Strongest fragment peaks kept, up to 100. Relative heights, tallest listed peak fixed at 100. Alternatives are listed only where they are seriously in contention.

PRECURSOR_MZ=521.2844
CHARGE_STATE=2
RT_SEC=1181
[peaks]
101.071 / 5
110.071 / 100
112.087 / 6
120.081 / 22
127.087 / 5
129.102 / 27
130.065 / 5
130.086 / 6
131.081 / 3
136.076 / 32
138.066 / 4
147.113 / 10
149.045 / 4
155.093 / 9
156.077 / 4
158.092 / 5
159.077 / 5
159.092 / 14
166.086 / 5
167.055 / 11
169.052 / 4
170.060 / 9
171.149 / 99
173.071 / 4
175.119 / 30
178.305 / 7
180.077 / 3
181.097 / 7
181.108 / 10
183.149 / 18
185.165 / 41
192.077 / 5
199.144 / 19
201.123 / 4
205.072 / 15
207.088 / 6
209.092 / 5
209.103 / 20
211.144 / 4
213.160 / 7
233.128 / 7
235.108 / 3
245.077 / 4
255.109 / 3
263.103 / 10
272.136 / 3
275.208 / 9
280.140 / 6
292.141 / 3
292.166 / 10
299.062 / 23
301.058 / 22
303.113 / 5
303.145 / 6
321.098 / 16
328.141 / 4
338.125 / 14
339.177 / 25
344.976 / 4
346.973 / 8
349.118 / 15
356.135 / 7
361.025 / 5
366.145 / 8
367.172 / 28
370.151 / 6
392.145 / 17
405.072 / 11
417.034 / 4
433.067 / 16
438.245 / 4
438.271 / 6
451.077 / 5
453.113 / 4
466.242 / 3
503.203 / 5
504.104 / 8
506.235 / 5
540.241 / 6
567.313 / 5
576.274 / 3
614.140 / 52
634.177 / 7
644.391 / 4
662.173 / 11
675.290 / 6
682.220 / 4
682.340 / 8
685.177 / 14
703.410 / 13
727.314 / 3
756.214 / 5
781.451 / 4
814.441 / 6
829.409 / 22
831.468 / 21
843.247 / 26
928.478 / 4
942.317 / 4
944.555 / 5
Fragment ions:
m/z 147.11: y1 +K
m/z 275.21: y2 +K
m/z 438.27: y3 +Y
m/z 567.31: y4 +E
m/z 682.34: y5 +D
m/z 829.41: y6 +F
m/z 928.48: y7 +V
m/z 213.16: b2 +LV
m/z 129.10: y1-H2O
m/z 130.09: y1-NH3
m/z 185.17: a2
m/z 120.08: imm(F)
m/z 136.08: imm(Y)
Putative peptide: LVFDEYKK (90%)
PTMs: none
Monoisotopic mass: 1040.5542 Da
Error: -0.0 ppm
Matched intensity: 17%
Cleavages seen: 7 of 7
Taxon: Scylla paramamosain
Precursor neutral mass: 1040.554 Da

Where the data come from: The biological material was derived from Scylla paramamosain. The protein sample was treated with trypsin for digestion. Which instrument and fragmentation? Orbitrap Fusion Lumos and HCD.